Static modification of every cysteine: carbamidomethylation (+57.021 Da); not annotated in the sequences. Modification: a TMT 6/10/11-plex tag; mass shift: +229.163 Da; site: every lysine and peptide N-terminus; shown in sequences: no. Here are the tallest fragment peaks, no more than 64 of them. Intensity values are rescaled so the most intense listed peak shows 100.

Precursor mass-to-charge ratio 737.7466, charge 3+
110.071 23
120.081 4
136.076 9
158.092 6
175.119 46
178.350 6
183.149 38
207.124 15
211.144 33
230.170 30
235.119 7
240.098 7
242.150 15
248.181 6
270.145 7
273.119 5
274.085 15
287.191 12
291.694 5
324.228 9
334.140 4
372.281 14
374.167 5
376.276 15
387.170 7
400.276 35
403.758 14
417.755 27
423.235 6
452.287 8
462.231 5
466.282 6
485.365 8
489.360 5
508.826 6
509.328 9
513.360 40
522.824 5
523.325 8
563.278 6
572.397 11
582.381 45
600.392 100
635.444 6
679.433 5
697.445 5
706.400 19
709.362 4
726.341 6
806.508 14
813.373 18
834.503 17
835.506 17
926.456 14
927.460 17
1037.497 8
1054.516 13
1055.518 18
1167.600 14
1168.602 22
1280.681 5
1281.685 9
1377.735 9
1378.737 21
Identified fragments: 175.119: y1, 462.231: y4, 563.278: y5, 726.341: y6, 813.373: y7, 926.456: y8, 1054.516: y9, 1167.600: y10, 1280.681: y11, 1377.735: y12, 287.191: b1, 400.276: b2, 513.360: b3, 600.392: b4, 697.445: b5, 834.503: b6, 417.755: b6^2+, 466.282: b7^2+, 522.824: b8^2+, 158.092: y1-NH3, 273.119: y2-NH3, 374.167: y3-NH3, 1037.497: y9-NH3, 582.381: b4-H2O, 679.433: b5-H2O, 372.281: a2, 485.365: a3, 572.397: a4, 806.508: a6, 183.149: int. PL-CO, 207.124: int. PH-CO, 211.144: int. PL, 235.119: int. PH, 242.150: int. LQ, 324.228: int. PLL, 452.287: int. PLLQ, 110.071: imm(H), 136.076: imm(Y), 230.170: whole tag, 835.506: b6 13C
Ranking: {"GLLSPHPLLQLSYTATDR": "high"}
Mods: only the fixed ones | Monoisotopic mass: 2210.2262 Da | Error: -3.7 ppm | Explained intensity: 74% | Source protein: Fatty acid synthase (FASN, P49327) | Species: Homo sapiens | Observed mass: 2210.218 Da | Cleavage: one end was not made by the enzyme | Residues whose order the peaks leave open: A15-D17

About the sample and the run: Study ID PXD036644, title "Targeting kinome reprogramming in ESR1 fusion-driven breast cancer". Organisms in this study: Homo sapiens and Mus musculus. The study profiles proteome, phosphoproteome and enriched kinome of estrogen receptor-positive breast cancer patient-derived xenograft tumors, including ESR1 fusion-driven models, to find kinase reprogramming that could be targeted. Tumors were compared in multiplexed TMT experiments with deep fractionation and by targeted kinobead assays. Conditions of this sample: material: patient-derived xenograft tumor; clinical group: ER-positive breast cancer; fraction: 04. The digesting enzyme was trypsin. Tandem mass spectra were obtained on LTQ Orbitrap by means of HCD fragmentation.